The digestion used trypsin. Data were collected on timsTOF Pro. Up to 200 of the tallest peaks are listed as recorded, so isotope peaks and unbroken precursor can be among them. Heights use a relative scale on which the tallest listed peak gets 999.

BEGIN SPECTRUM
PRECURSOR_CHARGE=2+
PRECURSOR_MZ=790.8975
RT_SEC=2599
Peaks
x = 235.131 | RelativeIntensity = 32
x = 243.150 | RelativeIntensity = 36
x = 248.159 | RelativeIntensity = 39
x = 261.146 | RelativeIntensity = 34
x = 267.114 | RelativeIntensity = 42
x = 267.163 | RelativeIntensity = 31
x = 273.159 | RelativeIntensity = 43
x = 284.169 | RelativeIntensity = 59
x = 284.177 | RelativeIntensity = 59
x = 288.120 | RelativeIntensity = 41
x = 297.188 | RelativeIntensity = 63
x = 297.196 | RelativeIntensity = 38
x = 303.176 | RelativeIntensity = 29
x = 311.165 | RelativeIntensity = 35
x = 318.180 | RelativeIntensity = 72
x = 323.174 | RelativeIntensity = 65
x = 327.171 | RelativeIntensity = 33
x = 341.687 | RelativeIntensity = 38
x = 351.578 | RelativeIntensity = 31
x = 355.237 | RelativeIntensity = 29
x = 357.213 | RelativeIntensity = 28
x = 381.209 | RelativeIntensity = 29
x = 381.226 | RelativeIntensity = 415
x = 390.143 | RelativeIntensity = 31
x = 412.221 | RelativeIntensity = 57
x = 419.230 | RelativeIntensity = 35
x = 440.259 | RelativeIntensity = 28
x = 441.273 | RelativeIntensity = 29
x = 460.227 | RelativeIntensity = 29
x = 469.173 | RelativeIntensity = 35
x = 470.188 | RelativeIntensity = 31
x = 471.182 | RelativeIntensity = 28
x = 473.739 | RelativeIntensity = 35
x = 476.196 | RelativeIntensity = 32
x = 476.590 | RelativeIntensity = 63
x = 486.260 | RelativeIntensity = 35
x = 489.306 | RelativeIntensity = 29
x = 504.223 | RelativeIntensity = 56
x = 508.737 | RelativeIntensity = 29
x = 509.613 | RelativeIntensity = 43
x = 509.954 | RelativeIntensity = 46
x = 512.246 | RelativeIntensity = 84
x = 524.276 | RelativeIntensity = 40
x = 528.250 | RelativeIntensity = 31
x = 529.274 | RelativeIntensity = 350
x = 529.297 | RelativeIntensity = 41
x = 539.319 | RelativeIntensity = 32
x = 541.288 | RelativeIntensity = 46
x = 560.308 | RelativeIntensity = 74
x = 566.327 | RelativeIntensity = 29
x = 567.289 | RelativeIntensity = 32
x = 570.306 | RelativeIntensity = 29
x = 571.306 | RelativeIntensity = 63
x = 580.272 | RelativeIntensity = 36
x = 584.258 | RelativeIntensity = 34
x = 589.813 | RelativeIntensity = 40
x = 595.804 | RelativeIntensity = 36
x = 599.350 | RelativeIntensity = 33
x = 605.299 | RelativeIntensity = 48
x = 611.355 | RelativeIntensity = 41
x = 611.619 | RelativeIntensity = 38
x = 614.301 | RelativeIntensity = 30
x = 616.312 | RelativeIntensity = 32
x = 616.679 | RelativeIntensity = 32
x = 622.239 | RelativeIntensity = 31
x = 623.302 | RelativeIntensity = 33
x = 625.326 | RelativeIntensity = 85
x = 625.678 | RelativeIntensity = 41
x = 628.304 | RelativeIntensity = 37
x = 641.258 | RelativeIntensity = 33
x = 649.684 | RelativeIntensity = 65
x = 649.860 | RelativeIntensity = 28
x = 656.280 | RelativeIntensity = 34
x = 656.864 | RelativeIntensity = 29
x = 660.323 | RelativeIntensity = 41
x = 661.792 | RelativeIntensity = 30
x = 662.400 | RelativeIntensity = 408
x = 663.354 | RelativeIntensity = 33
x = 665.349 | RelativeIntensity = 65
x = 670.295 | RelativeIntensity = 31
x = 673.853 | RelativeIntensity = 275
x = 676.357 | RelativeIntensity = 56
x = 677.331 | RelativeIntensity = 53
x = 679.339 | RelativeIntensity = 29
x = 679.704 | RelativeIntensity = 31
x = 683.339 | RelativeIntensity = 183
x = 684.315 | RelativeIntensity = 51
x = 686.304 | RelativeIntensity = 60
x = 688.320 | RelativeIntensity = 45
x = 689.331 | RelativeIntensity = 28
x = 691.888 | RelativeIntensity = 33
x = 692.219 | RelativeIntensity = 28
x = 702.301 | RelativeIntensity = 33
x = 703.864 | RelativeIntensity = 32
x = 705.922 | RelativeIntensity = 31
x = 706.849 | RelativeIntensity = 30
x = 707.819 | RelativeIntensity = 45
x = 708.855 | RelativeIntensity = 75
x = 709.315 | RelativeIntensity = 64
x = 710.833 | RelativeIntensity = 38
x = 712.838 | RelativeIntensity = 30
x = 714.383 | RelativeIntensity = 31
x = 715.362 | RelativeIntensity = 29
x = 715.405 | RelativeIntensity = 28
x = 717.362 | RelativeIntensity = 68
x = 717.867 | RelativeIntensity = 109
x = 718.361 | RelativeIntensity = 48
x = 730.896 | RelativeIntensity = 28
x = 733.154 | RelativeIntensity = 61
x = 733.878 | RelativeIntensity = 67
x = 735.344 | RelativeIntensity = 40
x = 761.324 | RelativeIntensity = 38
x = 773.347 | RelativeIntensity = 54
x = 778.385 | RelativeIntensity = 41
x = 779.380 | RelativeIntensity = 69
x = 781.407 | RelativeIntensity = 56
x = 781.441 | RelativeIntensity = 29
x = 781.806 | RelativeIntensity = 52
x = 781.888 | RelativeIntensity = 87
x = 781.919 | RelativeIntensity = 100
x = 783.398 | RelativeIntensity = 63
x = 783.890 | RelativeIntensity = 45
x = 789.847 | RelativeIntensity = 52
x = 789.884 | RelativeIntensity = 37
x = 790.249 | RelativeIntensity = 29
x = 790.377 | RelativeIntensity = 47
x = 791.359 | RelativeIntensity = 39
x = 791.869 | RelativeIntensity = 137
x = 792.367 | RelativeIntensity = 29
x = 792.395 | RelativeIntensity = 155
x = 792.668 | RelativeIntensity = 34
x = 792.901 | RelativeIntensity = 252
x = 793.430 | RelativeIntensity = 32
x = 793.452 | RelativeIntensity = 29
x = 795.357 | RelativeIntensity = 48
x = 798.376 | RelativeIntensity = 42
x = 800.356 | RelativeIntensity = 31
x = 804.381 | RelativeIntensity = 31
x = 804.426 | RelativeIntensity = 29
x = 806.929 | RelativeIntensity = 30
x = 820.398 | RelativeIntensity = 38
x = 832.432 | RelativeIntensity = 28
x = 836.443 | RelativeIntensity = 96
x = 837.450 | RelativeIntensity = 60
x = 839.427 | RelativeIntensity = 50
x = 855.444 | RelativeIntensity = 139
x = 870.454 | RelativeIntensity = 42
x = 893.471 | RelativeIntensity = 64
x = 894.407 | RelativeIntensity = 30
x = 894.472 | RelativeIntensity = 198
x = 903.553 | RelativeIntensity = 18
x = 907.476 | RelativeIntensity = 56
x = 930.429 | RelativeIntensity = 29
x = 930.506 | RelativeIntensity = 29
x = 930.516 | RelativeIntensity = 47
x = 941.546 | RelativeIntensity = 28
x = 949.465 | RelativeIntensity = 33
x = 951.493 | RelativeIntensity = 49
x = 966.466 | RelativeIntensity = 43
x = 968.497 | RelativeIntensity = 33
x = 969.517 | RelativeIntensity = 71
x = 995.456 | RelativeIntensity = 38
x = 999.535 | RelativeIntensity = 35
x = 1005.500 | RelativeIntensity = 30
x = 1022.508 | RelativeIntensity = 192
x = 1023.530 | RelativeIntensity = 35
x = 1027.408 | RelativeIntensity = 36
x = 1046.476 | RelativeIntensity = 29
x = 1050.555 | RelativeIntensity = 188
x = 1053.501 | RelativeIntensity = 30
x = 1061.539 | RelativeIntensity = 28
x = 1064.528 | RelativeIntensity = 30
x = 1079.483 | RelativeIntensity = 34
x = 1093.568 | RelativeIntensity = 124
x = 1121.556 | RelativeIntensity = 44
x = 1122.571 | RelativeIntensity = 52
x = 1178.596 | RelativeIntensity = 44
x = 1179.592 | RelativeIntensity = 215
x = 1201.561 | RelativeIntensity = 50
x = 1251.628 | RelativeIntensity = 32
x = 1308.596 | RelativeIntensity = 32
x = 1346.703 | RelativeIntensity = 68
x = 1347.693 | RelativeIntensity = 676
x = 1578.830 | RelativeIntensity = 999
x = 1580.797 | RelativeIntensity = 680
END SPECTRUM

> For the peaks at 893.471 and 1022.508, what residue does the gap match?
Delta = 129.037; match: glutamate (E) (residue mass 129.043).

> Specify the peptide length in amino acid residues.
Length: 15 residues.

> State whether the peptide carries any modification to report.
Yes. Reportable: propionamide on C9.

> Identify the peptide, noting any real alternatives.
FSPAGVEGC[Propionamide]PALPHK
Estimated confidence: almost certain

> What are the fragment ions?
m/z 284.169: y2
m/z 381.226: y3
m/z 460.227: b5
m/z 541.288: b6-H2O
m/z 589.813: y11²⁺
m/z 616.312: y12-H2O²⁺
m/z 625.326: y12²⁺
m/z 662.400: y6
m/z 673.853: y13²⁺
m/z 688.320: b7
m/z 708.855: y14-NH3²⁺
m/z 717.362: y14²⁺
m/z 717.867: y14²⁺ 13C
m/z 781.888: prec-H2O²⁺
m/z 836.443: y7
m/z 837.450: y7 13C
m/z 893.471: y8
m/z 1005.500: y9-NH3
m/z 1022.508: y9
m/z 1121.556: y10
m/z 1178.596: y11
m/z 1346.703: y13
m/z 1580.797: prec

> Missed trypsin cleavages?
No, none.

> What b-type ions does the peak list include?
b5 and b7.

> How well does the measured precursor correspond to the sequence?
m/z calculated: 790.8981. Resulting error: -0.8 ppm.

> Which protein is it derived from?
Alpha-aminoadipic semialdehyde synthase, mitochondrial (AASS, Q9UDR5), residues 334 to 348.